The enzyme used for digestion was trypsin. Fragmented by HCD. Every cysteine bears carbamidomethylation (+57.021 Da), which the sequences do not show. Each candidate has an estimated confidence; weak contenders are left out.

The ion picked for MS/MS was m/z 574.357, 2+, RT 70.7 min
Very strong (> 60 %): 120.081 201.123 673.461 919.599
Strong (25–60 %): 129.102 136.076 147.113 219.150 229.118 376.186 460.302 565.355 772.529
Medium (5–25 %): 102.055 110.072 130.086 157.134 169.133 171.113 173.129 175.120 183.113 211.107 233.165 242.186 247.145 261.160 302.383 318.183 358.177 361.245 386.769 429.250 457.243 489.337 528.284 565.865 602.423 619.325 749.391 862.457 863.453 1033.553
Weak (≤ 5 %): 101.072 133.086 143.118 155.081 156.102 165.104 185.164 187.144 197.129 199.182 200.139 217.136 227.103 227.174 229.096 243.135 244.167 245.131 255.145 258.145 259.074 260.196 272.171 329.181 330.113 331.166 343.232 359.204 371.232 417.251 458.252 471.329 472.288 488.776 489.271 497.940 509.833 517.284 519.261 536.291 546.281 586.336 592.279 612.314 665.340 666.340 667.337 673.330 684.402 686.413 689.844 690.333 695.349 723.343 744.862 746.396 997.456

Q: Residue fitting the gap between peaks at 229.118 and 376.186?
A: The distance between the peaks is 147.068, which fits the residue mass of phenylalanine (F), 147.068.

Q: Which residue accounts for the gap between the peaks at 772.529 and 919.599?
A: A gap of 147.070 fits phenylalanine (F), residue mass 147.068.

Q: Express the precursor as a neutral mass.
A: The neutral mass is 1146.699 Da, from (m/z − 1.00728) × 2.

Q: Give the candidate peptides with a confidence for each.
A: EVFVAIKTLK
ID confidence: firm

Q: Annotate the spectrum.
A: a2 at 201.123, y6 at 673.461, F immonium at 120.081, y8 at 919.599, y1-H2O at 129.102, y7 at 772.529, b2 at 229.118, precursor-H2O 2+ at 565.355, y8 2+ at 460.302, internal VF-CO at 219.150, y1 at 147.113, b3 at 376.186, b3-H2O at 358.177, y5 at 602.423, y3 at 361.245, y4 at 489.337, y1-NH3 at 130.086, internal VA at 171.113, internal VF at 247.145, y7 2+ at 386.769, b2-H2O at 211.107, b4-H2O at 457.243, a1 at 102.055, internal FVA at 318.183, b5-H2O at 528.284, y2-H2O at 242.186, internal VA-CO at 143.118, y3-H2O at 343.232, y9 2+ at 509.833, y2 at 260.196, y4-H2O at 471.329, internal VFVA at 417.251